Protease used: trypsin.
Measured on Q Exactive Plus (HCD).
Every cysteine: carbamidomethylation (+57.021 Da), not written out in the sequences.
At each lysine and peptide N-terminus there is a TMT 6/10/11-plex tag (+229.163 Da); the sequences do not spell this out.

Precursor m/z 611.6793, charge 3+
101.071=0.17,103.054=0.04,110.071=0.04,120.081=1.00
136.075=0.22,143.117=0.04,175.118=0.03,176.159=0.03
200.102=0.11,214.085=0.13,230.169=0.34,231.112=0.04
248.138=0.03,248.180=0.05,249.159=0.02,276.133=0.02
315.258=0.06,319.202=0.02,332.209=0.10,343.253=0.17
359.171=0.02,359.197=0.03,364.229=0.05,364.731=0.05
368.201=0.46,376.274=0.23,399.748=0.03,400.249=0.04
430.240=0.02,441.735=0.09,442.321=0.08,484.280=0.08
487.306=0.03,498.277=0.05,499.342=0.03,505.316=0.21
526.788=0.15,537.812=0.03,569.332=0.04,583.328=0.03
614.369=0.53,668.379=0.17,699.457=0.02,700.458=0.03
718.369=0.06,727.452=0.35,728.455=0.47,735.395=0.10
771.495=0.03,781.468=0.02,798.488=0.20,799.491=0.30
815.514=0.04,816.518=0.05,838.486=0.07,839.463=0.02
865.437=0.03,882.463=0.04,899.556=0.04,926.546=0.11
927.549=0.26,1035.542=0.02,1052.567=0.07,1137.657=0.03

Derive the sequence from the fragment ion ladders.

Given a precursor m/z of 611.6793 and a charge of 3+, the neutral mass equals 1832.016 Da.

The y series goes from the C-terminus, and its starting value is water plus a proton (19.018):
y1 376.274: +357.256 = K(+229.16)
y2 505.316: +129.042 = E
y3 668.379: +163.063 = Y
y4 781.468: +113.089 = L/I
y5 838.486: +57.018 = G
What is left from the last y ion to MH+: 994.54 = a stretch of undetermined residues

The b series goes from the N-terminus, and its starting value is a proton (1.007):
b? 735.395: +734.388 = a stretch of undetermined residues
b? 882.463: +147.068 = F
b? 1052.567: +170.104 = possibly A + V, or G + L/I

Across the two ladders, b 882.463 to the complement of y 838.486: 113.08 = L/I

Result: [734.388 Da]FLGLYEK, incomplete where a mass is shown. L is written for L/I.

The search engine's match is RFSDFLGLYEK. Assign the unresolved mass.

734.388: [TMT6plex]-RFSD, 734.391 by calculation
Whole peptide: calculated 1832.024 Da, measured 1832.016.

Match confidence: 99%
Peak annotations: immonium F 120.081; immonium Y 136.075; whole tag 230.169; b(4)-H2O++ 359.197; b(4)++ 368.201; y(1) 376.274; b(5)++ 441.735; y(2)-H2O 487.306; b(6)++ 498.277; y(2) 505.316; b(7)++ 526.788; b(8)++ 583.328; y(3) 668.379; b(4)-NH3 718.369; b(4) 735.395; y(4) 781.468; y(5) 838.486; b(5)-NH3 865.437; b(5) 882.463; b(7)-NH3 1035.542; b(7) 1052.567